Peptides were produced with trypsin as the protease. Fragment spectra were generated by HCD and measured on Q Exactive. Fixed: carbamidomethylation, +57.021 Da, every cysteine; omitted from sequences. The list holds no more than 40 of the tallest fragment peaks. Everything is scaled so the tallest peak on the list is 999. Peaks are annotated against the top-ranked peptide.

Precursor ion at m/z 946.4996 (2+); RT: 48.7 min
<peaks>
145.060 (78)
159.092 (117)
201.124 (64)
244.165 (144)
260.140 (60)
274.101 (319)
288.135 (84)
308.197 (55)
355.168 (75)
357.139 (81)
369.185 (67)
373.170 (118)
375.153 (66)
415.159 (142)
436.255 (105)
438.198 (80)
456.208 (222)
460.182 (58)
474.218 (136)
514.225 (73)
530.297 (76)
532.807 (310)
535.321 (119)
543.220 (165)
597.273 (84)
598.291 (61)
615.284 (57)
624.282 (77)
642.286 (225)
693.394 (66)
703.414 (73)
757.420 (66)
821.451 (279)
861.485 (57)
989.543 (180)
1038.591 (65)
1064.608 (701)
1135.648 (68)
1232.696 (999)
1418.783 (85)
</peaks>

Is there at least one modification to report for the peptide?
None to report.

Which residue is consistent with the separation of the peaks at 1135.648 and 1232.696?
Observed difference: 97.048. Matching residue: proline (P). Residue mass: 97.053.

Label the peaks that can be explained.
244.17: y(2) +PK | 530.30: y(5) +SAQ | 757.42: y(7) +QV | 1064.61: y(10) +PPI | 532.81: y(10)(2+) | 1135.65: y(11) +A | 1232.70: y(12) +P | 1418.78: y(13) +W | 145.06: b(2) +SG | 274.10: b(3) +E | 373.17: b(4) +V | 474.22: b(5) +T | 456.21: b(5)-H2O | 642.29: b(6)-H2O | 201.12: int VT | 260.14: int TW-CO | 288.14: int TW | 308.20: int PPI | 436.26: int PPIQ | 535.32: int PPIQV | 159.09: Imm-W

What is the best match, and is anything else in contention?
#1 SGEVTWPAPPIQVSAQPK | near certain

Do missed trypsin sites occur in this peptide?
No.

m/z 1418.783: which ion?
What appears at m/z 1418.783 is y(13), namely the last 13 residues (WPAPPIQVSAQPK), charge 1+.

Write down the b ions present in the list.
b2, b3, b4 and b5.